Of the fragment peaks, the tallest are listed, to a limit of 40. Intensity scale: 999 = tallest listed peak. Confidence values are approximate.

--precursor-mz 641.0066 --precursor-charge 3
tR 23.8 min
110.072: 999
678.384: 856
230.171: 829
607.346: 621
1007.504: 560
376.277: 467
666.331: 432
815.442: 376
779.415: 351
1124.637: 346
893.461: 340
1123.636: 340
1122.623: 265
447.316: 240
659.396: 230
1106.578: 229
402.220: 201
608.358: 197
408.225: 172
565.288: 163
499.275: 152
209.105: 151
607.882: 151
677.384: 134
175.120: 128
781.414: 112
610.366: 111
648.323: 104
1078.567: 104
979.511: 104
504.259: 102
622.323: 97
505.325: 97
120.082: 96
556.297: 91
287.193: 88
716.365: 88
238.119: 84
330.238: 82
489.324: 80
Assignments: 376.277 y1 | 447.316 y2 | 607.346 y3 | 678.384 y4 | 815.442 y5 | 408.225 y5++ | 287.193 b1 | 402.220 b2 | 565.288 b3 | 666.331 b4 | 779.415 b5 | 893.461 b6 | 1007.504 b7 | 1106.578 b8 | 622.323 b9++ | 648.323 b4-H2O | 979.511 a7 | 209.105 internal-HA | 110.072 imm(H) | 230.171 intact tag
Proposed peptides:
1. (tmt)-GDYTLNNVHAC(cam)AK(tmt) (prob. 0.99)
Modified residues: a TMT 6/10/11-plex tag on the N-terminus, carbamidomethylation on C11 and a TMT 6/10/11-plex tag on K13
Formula: C77[13C]8H135N21[15N]2O25S
Intensity explained: 71%
Protein's organism: Homo sapiens
Neutral mass: 1919.998 Da

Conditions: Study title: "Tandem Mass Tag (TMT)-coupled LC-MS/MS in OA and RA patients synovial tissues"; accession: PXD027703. The sample derives from Homo sapiens. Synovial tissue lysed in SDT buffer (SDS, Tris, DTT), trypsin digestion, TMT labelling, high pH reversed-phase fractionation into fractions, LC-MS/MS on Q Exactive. Conditions of this sample: run type: fraction series; material: synovial tissue; mixed groups: rheumatoid arthritis pools and osteoarthritis pools; extract: high pH reversed-phase peptide fraction. Cleaved with trypsin. The instrument was Q Exactive, and the fragmentation method was HCD.